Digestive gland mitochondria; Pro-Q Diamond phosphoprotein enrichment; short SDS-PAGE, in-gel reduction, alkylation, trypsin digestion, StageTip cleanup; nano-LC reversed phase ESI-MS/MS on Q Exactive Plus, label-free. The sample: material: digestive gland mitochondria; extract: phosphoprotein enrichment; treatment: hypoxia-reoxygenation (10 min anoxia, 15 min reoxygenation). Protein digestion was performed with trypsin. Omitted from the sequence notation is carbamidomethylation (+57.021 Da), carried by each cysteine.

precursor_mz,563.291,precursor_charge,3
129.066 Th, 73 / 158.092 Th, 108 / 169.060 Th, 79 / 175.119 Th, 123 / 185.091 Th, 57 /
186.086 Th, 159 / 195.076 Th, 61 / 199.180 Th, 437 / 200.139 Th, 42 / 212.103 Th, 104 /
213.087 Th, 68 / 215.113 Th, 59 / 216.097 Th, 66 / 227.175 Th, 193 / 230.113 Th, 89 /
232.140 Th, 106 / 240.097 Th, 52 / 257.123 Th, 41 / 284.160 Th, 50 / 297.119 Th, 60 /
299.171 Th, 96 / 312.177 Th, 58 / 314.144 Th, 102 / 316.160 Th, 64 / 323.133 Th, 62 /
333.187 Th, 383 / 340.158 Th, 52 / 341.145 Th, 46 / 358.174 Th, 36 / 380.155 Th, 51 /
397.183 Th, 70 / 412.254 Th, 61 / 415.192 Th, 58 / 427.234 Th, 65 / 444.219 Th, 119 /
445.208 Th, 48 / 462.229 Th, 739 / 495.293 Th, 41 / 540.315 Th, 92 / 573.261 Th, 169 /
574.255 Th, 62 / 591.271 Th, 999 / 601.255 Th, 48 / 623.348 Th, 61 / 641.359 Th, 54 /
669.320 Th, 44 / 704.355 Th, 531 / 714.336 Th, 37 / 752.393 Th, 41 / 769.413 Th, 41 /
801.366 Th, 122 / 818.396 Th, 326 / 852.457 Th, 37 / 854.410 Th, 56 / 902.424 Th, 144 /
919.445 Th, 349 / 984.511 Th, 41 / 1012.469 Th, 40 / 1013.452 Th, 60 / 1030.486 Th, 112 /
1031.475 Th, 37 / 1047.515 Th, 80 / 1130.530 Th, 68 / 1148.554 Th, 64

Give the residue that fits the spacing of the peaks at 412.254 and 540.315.
A residue mass of 128.059, that of glutamine (Q), matches the observed gap of 128.061.

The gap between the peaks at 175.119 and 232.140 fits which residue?
The spacing of 57.021 matches glycine (G), whose residue mass is 57.021.

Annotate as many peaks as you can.
175.12 (y1 +R); 232.14 (y2 +G); 333.19 (y3 +T); 462.23 (y4 +E); 591.27 (y5 +E); 704.36 (y6 +L); 818.40 (y7 +N); 919.45 (y8 +T); 1148.55 (y10 +TQ); 227.18 (b2 +IL); 412.25 (b4 +GQ); 540.32 (b5 +Q); 641.36 (b6 +T); 769.41 (b7 +Q); 984.51 (b9 +TN); 158.09 (y1-NH3); 215.11 (y2-NH3); 316.16 (y3-NH3); 444.22 (y4-H2O); 573.26 (y5-H2O); 801.37 (y7-NH3); 902.42 (y8-NH3); 1030.49 (y9-NH3); 1130.53 (y10-H2O); 623.35 (b6-H2O); 752.39 (b7-NH3); 852.46 (b8-H2O); 199.18 (a2); 186.09 (internal-GQ); 212.10 (internal-QT-H2O); 216.10 (internal-TN); 230.11 (internal-QT); 257.12 (internal-QQ); 299.17 (internal-LGQ); 314.14 (internal-GQQ); 340.16 (internal-QQT-H2O); 358.17 (internal-QQT); 415.19 (internal-GQQT)

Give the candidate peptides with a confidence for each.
{"ILGQQTQTNLEETGR": "99%"}

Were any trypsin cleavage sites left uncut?
None.

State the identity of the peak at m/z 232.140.
The peak at m/z 232.140 comes from y2, that is, the last 2 residues (GR), charge 1+.

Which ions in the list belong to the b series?
b2, b4, b5, b6, b7 and b9.